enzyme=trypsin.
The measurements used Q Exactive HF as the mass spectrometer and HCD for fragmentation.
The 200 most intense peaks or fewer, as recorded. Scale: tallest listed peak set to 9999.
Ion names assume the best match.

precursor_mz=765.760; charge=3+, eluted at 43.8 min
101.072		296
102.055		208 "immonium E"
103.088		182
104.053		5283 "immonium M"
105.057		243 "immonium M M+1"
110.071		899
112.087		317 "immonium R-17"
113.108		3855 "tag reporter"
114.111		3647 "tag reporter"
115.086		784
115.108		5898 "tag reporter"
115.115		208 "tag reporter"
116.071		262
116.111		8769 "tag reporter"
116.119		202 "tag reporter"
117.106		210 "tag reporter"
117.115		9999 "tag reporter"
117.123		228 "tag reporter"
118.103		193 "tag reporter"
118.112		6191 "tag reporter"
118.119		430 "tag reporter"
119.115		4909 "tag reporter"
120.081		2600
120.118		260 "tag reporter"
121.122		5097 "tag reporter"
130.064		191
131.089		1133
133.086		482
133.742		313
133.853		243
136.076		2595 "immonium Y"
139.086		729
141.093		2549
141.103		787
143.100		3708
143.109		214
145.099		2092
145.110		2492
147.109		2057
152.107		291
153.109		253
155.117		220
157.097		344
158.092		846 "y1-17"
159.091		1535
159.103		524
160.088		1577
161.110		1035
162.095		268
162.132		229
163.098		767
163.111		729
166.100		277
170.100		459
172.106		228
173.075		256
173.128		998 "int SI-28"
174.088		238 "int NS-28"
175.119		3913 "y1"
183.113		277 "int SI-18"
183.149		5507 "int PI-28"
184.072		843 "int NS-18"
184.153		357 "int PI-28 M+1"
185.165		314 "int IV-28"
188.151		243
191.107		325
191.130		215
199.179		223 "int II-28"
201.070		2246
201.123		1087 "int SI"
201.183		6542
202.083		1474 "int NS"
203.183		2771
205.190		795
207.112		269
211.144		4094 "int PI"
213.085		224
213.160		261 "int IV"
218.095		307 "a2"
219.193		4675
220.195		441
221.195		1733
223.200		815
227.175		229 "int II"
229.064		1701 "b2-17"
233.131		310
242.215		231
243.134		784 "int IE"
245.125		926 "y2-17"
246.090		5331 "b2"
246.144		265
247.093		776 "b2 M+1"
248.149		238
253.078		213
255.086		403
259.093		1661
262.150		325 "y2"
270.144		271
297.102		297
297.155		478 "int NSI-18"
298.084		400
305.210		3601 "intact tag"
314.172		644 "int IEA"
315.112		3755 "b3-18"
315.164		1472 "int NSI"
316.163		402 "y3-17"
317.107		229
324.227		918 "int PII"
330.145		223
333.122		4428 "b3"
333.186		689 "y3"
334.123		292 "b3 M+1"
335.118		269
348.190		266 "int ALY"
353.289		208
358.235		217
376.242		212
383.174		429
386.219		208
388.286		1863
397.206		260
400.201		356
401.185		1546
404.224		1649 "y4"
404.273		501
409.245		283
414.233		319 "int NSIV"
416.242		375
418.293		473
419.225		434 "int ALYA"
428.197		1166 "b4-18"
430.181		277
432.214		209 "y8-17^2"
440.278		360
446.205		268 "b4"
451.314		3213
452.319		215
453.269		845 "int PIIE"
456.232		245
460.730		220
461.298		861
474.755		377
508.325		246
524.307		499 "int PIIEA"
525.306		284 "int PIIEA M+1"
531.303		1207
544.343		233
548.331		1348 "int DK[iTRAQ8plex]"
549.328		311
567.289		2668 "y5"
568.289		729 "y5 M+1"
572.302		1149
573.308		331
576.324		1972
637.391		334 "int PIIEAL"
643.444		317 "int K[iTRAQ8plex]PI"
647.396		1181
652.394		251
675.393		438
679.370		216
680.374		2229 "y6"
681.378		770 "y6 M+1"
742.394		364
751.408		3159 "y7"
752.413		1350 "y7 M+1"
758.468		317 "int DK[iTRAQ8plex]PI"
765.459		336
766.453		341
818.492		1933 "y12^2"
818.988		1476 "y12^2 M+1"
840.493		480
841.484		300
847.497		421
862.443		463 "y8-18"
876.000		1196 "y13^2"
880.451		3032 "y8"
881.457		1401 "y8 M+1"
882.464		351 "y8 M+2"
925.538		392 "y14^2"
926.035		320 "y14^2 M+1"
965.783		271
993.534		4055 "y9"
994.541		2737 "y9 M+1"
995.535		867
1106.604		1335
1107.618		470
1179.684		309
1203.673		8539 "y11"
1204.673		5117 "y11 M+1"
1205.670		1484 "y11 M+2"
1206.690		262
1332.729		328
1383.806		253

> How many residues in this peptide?
Length: 18 residues.

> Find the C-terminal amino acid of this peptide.
Arginine (R)

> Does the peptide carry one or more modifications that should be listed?
Yes. Modification list: an iTRAQ 8-plex tag on K7.

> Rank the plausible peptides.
{"MNSIVDK[iTRAQ8plex]PIIEALYAASR": "confident, 99%"}

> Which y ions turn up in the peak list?
y1, y2, y3, y4, y5, y6, y7, y8, y9, y11, y12, y13 and y14.